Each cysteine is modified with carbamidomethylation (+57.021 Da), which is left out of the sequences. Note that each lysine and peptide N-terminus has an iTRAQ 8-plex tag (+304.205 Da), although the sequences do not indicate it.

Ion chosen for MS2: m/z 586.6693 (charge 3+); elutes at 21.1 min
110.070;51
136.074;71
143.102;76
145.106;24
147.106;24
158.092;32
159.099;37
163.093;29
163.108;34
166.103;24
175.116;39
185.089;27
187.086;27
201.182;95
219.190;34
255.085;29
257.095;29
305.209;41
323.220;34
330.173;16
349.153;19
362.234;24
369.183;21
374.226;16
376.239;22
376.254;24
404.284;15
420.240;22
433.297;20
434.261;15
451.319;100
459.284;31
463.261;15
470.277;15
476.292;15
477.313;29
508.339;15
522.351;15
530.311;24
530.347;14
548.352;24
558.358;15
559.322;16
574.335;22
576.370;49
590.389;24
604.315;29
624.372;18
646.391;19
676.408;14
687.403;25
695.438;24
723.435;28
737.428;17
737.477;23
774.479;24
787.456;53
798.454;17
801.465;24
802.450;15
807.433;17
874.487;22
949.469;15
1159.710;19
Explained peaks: y_1 at 175.116, y_6 at 574.335, y_7 at 687.403, y_8 at 801.465, b_1 at 376.254, b_3 at 576.370, b_4 at 723.435, y_1-NH3 at 158.092, y_3-NH3 at 330.173, b_2-H2O at 459.284, b_3-H2O at 558.358, b_6-H2O 2+ at 470.277, imm(H) at 110.070
Best hit: ATVFPHNIGLGATR
Posterior probability: 95%
Chemical formula: C72[13C]7H128N23[15N]O21; Theoretical neutral mass: 1756.9891 Da; Bonds covered: 7 of 13; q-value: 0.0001; Organism: Arachis hypogaea; Observed mass: 1756.986 Da; Residues whose order the peaks leave open: T2-V3, P5-H6, G9-T13

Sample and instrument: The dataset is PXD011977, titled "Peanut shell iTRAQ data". The biological material was derived from Arachis hypogaea. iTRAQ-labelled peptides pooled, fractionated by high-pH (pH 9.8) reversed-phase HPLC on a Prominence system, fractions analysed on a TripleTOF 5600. Recorded for this sample: run type: fraction series; material: shell; extract: high-pH reversed-phase peptide fraction; itraq channels: mixed treatment conditions. Digestion enzyme: trypsin. What were the spectra measured on? TripleTOF 5600.